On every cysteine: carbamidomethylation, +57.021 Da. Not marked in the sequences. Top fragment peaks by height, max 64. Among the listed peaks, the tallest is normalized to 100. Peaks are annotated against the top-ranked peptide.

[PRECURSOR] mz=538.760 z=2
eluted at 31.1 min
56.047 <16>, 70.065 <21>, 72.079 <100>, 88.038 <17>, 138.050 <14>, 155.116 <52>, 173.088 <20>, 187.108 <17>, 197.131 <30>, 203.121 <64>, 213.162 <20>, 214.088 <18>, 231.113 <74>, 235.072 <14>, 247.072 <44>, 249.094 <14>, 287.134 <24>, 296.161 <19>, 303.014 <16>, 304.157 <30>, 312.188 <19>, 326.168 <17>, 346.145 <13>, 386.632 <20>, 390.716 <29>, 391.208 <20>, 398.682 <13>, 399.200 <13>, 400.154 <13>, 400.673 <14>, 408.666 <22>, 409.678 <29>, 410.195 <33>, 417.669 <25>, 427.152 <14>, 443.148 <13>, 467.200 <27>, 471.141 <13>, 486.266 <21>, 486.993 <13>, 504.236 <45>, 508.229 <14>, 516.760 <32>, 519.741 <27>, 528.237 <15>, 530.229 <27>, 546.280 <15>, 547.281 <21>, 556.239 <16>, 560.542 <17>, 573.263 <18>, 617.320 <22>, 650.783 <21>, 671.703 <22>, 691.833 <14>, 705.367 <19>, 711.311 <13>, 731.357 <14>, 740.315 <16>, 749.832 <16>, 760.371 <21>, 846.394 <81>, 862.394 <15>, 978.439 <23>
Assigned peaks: 72.079 immonium V, 846.394 y7, 231.113 b2, 203.121 a2, 504.236 y4, 304.157 y2, 530.229 precursor-NH3^2+, 287.134 y2-NH3, 617.320 y5, 573.263 b5, 88.038 immonium D, 556.239 b5-NH3, 731.357 y6, 346.145 b3, 443.148 b4-NH3
Suggested sequence: VMDNLAEER
Confidence: secure
Modified residues: none; Monoisotopic mass: 1075.4968 Da; Bonds covered: 5 of 8; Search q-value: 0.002; Protein: Elongation factor 1-alpha (tef1A, I3R1H3); Location: 58-66; Organism: Haloferax mediterranei; Precursor neutral mass: 1075.505 Da; Termini: one end was not made by the enzyme; Order not shown by the fragments: V1-M2, A6-E7, E8-R9

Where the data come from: The sample material stems from Haloferax mediterranei ATCC 33500. The sample: strain: R-4 (ATCC 33500); material: membrane fraction (detergent micelles); genotype: wild type; treatment: anaerobic with 50 mM nitrate (denitrifying); time: 6 days anaerobic incubation; medium: 20% salt water with 0.5% yeast extract; extract: Triton X-100 solubilised membrane proteins; method: reversed-phase peptide LC, positive ESI QTOF, Auto MS/MS. The protein sample was treated with trypsin for digestion. Fragmentation = CID.